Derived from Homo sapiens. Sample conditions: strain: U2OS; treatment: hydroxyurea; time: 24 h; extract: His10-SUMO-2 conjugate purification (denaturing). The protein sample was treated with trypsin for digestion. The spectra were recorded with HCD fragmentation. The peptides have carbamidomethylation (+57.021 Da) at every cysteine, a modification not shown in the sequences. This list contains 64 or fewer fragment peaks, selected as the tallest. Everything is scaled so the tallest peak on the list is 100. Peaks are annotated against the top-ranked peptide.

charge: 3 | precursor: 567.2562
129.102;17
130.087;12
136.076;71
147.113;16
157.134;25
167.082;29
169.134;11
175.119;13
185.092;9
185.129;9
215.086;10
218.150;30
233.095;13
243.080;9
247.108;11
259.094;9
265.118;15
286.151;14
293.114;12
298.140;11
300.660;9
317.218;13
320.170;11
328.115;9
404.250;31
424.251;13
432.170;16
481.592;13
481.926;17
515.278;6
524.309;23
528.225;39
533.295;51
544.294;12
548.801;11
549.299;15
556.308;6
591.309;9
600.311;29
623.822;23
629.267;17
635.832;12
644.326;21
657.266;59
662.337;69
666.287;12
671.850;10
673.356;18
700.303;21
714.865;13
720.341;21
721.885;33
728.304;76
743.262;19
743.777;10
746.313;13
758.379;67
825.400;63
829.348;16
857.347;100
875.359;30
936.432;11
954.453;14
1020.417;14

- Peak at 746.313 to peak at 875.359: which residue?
  The gap comes to 129.046. The residue that fits is glutamate (E), residue mass 129.043.

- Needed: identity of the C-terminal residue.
  Lysine (K)

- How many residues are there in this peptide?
  It contains 14 residues.

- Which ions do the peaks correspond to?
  {"y1": 147.113, "y2": 218.150, "y3": 317.218, "y4": 404.250, "y5": 533.295, "y6": 662.337, "y7": 825.400, "y8": 954.453, "y12^2": 720.341, "b6": 746.313, "b7": 875.359, "y1-H2O": 129.102, "y1-NH3": 130.087, "y5-H2O": 515.278, "y6-H2O": 644.326, "y8-H2O": 936.432, "b2-H2O": 243.080, "b4-H2O": 528.225, "b5-H2O": 657.266, "b6-H2O": 728.304, "b7-H2O": 857.347, "b8-H2O": 1020.417, "a2": 233.095, "internal-EE": 259.094, "internal-EY-CO": 265.118, "internal-ER": 286.151, "internal-EY": 293.114, "immonium Y": 136.076}

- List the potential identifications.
  - EMEREAEYEESVAK | 0.99

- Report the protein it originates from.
  WD repeat-containing protein 3 (WDR3, Q9UNX4), residues 716 to 729.

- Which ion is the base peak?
  At m/z 857.347: b7-H2O, corresponding to the first 7 residues (EMEREAE), charge 1+ after loss of water.